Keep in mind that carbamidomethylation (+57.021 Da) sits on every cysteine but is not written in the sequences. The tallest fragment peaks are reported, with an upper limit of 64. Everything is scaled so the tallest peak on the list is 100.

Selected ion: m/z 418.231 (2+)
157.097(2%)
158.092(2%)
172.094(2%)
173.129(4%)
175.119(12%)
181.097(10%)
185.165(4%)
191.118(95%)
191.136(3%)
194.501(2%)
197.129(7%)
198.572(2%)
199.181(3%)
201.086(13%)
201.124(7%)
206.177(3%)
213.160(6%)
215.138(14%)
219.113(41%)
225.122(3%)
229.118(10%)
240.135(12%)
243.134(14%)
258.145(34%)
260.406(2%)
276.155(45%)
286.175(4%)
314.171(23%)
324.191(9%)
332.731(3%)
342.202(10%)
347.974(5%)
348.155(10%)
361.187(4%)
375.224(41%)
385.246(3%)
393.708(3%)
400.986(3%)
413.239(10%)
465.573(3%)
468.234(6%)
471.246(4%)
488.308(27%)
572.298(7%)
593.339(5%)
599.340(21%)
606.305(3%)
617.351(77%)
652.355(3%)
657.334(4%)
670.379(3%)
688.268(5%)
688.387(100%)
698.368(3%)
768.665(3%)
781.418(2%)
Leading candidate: FAEIVEK
Certainty: 0.99
Lower-ranked matches: none in contention
Theoretical neutral mass: 834.4487 Da
Intensity explained: 82%
Bond coverage: 5 of 6
Protein: Biotin carboxylase (accC1, O67580)
Position in protein: 91-97
Order not fixed by the main ion series: E6-K7
Identified fragments: y2 (276.155); y3 (375.224); y4 (488.308); y5 (617.351); y6 (688.387); b2 (219.113); b3 (348.155); y2-H2O (258.145); y5-H2O (599.340); y6-H2O (670.379); a2 (191.118); internal IV-CO (185.165); internal AE (201.086); internal VE-CO (201.124); internal IV (213.160); internal EI-CO (215.138); internal EI-H2O (225.122); internal VE (229.118); internal EI (243.134); internal AEI (314.171); internal EIV-H2O (324.191); internal EIV (342.202); internal AEIV (413.239); internal EIVE (471.246)

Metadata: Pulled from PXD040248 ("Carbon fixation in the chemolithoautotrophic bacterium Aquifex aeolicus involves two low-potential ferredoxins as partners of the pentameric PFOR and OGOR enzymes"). Organism: Aquifex aeolicus. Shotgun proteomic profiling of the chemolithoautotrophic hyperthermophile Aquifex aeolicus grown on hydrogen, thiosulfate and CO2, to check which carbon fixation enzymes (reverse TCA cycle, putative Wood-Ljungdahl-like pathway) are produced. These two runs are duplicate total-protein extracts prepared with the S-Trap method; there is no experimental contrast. Recorded for this sample: strain: VF5; material: cells; medium: SME mineral medium with H2/CO2 and thiosulfate; time: late exponential phase; extract: soluble fraction. Enzyme used for proteolysis: trypsin. Mass spectrometer Q Exactive, fragmentation HCD.